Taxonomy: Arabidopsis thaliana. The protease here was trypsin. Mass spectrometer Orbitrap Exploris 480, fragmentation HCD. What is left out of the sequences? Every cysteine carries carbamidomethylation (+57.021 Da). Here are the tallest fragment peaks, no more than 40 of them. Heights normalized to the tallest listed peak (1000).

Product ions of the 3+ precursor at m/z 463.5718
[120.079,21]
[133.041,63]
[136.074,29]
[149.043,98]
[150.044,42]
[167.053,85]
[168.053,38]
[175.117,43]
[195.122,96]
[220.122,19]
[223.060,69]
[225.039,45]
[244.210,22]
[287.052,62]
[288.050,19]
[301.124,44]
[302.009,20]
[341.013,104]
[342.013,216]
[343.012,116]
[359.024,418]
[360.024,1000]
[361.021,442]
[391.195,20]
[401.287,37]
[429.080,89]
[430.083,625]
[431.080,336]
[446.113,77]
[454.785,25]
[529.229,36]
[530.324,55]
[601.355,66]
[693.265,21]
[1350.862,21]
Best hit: YHLDVCAELLR
Assignment confidence: good, 90%
Molecular formula: C61H97N17O18S
Mass error: +1.3 ppm
Matched intensity: 8%
Backbone bonds with an ion: 6 of 10
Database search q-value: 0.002
Observed mass: 1387.694 Da
Order not shown by the fragments: Y1-H2, L3-D4, V5-C6
Assigned peaks:
m/z 133.041: imm C(cam)
m/z 136.074: imm Y
m/z 175.117: y1
m/z 301.124: b2
m/z 401.287: y3
m/z 529.229: b4
m/z 530.324: y4
m/z 601.355: y5